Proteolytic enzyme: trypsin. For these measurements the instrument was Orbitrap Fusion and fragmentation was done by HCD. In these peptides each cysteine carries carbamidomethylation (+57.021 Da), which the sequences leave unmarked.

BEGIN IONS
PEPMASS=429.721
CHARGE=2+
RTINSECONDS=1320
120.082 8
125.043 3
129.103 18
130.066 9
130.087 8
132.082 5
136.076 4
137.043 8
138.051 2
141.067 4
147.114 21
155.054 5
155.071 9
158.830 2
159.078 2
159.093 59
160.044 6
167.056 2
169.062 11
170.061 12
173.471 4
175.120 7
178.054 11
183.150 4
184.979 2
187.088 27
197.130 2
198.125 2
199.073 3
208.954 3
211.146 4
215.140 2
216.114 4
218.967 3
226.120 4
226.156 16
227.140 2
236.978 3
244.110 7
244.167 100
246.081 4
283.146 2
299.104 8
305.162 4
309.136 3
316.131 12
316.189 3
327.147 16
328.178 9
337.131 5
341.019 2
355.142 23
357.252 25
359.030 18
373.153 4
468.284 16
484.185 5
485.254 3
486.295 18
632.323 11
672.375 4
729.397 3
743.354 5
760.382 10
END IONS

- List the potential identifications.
  EGWELPK
Chance of being right: 0.99
Not ruled out: none found

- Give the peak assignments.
  y2	244.167
imm W	159.093
y3	357.252
b3-H2O	355.142
y1	147.114
y1-H2O	129.103
y4	486.295
y4-H2O	468.284
y2-H2O	226.156
internal-WE	316.131
b2-H2O	169.062
y5-NH3²⁺	328.178
y1-NH3	130.087
internal-GW	244.110
b4-H2O	484.185
y5	672.375
internal-LP	211.146
internal-LP-CO	183.150
b3	373.153
internal-GW-CO	216.114
y6	729.397
a2	159.078
y2-NH3	227.140

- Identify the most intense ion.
  Assignment for m/z 244.167: y2, i.e. the last 2 residues (PK), charge 1+.

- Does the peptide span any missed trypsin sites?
  It has none.